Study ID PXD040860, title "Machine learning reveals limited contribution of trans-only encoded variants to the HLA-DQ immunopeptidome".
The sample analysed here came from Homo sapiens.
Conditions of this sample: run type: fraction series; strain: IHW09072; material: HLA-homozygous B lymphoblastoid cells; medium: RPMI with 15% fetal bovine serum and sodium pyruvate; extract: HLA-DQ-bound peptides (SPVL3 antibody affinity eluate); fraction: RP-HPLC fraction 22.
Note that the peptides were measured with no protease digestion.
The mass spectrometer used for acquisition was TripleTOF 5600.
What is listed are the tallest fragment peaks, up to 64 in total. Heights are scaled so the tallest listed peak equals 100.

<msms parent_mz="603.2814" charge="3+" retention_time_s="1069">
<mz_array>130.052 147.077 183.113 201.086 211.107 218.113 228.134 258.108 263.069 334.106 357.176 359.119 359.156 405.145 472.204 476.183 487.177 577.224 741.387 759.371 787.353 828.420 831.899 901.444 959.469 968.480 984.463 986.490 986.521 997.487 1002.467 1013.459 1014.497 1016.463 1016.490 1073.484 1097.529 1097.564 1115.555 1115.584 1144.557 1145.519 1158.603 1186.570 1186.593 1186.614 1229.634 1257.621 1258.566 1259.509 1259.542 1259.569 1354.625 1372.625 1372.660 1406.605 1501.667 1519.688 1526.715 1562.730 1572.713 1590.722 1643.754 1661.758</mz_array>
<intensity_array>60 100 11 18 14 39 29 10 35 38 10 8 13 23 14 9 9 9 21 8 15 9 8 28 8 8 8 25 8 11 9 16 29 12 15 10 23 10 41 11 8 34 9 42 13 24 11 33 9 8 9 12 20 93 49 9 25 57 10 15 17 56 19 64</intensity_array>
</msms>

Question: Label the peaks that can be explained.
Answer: 130.052 (y1-NH3); 147.077 (y1); 201.086 (y2-NH3); 211.107 (b2-NH3); 218.113 (y2); 228.134 (b2); 258.108 (internal AAD); 263.069 (internal DM[Oxidation]); 334.106 (internal ADM[Oxidation]); 357.176 (b3); 359.119 (internal NED); 359.156 (internal TAAD); 405.145 (internal AADM[Oxidation]); 472.204 (b4); 741.387 (b6); 787.353 (b14-NH3²⁺); 828.420 (b7); 1014.497 (b8); 1097.529 (b9-H2O); 1115.555 (b9); 1186.593 (b10); 1229.634 (a11); 1257.621 (b11); 1354.625 (b12-H2O); 1372.660 (b12); 1501.667 (b13-H2O); 1519.688 (b13); 1526.715 (b14-CH4SO); 1562.730 (a14); 1572.713 (b14-H2O); 1590.722 (b14); 1643.754 (b15-H2O); 1661.758 (b15)

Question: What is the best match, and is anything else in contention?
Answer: LNEDLRSWTAADM[Oxidation]AAQ
Est. probability: 0.99